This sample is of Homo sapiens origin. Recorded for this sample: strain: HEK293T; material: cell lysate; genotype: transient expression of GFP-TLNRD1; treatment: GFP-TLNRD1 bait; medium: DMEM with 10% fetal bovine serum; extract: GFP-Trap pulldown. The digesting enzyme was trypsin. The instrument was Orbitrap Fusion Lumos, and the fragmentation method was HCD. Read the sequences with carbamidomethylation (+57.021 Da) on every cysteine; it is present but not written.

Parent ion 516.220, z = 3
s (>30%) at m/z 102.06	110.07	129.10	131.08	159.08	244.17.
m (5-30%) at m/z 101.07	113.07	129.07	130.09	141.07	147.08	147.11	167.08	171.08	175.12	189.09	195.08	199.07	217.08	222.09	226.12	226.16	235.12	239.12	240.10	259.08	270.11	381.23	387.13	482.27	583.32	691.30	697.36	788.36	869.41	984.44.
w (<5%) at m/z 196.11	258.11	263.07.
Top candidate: ASEQM[Oxidation]DGDNTTHPK
Confidence in the match: high
Elemental formula: C60H95N19O27S | Explained intensity: 82% | Species: Homo sapiens | Measured neutral mass: 1545.638 Da | Order taken from the database: A1-S2, E3-M5, G7-D8
Identified fragments: 101.07 imm Q | 102.06 imm E | 110.07 imm H | 129.10 y1-H2O | 130.09 y1-NH3 | 131.08 a2 | 141.07 b2-H2O | 147.11 y1 | 159.08 b2 | 189.09 int SE-CO | 199.07 int SE-H2O | 217.08 int SE | 226.16 y2-H2O | 235.12 int HP | 239.12 int TH | 240.10 int EQ-H2O | 244.17 y2 | 258.11 int EQ | 263.07 int M[Oxidation]D | 270.11 b3-H2O | 381.23 y3 | 482.27 y4 | 583.32 y5 | 697.36 y6 | 869.41 y8 | 984.44 y9